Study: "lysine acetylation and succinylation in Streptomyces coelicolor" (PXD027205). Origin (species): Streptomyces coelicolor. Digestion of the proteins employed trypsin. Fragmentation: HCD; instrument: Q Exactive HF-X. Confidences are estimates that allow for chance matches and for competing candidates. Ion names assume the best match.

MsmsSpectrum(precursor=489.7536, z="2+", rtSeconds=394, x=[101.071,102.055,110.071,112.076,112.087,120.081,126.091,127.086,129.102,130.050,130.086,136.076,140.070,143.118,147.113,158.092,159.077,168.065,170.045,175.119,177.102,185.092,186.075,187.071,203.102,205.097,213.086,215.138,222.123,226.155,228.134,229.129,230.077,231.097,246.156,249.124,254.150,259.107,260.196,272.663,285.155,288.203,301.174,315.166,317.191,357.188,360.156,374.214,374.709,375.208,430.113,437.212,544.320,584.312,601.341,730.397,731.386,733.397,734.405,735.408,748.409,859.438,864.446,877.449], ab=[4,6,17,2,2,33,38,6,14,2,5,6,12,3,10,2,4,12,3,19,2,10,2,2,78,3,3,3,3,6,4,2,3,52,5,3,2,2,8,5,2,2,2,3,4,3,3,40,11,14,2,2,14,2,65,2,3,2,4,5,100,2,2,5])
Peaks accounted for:
175.119,y1 +R
246.156,y2 +A
317.191,y3 +A
374.214,y4 +G
544.320,y5 +K[+42.0106]
272.663,y5^2
601.341,y6 +G
301.174,y6^2
748.409,y7 +F
374.709,y7^2
877.449,y8 +E
231.097,b2 +TE
158.092,y1-17
229.129,y2-17
357.188,y4-17
584.312,y6-17
731.386,y7-17
859.438,y8-18
213.086,b2-18
360.156,b3-18
203.102,a2
177.102,FG-28 internal
205.097,FG internal
228.134,GK[+42.0106] internal
285.155,GK[+42.0106]G internal
102.055,imm E
112.087,imm R-17
120.081,imm F
126.091,imm K(ac)-17
143.118,imm K(ac)
Matches:
  TEFGK[+42.0106]GAAR (99%)
PTMs: acetylation on K5 | Formula: C42H67N13O14 | Monoisotopic mass: 977.4930 Da | Intensity explained: 74% | Bond coverage: 8 of 8 | Organism: Streptomyces coelicolor | Observed mass: 977.493 Da | Stretches of unproven order: none